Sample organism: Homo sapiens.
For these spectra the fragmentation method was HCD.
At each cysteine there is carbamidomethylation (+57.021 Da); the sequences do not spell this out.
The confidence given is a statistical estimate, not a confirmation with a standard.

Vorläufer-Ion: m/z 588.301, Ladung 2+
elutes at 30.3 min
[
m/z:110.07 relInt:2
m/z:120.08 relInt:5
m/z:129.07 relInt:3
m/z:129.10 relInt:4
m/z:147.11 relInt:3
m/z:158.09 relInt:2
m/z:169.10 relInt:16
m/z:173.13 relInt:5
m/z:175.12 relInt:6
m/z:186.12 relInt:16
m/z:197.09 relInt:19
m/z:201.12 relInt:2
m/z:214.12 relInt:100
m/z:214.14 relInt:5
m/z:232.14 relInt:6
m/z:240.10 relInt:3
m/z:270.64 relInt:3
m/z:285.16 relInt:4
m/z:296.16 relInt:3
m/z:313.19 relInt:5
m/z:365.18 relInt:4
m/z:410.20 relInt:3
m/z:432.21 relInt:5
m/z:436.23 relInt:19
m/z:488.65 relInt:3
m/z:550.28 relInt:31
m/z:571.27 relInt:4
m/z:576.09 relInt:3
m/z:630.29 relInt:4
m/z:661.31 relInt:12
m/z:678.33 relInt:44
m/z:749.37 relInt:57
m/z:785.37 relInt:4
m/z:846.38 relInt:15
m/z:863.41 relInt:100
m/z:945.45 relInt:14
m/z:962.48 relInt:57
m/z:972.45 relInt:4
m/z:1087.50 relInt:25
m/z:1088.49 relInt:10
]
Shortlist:
- VNVNAQNGFGR [99%]
Mods: none; Formula: C49H78N18O16; Intensity explained: 83%; Bonds covered: 8 of 10; Source protein: Cyclin-dependent kinase 4 inhibitor C (CDKN2C, P42773); Species: Homo sapiens
Annotation:
214.12,b2
863.41,y8
962.48,y9
749.37,y7
678.33,y6
550.28,y5
197.09,b2-NH3
436.23,y4
186.12,a2
846.38,y8-NH3
945.45,y9-NH3
661.31,y6-NH3
232.14,y2
175.12,y1
432.21,y8++
120.08,F immonium
313.19,b3
285.16,VNA internal
296.16,b3-NH3
410.20,b4-NH3
158.09,y1-NH3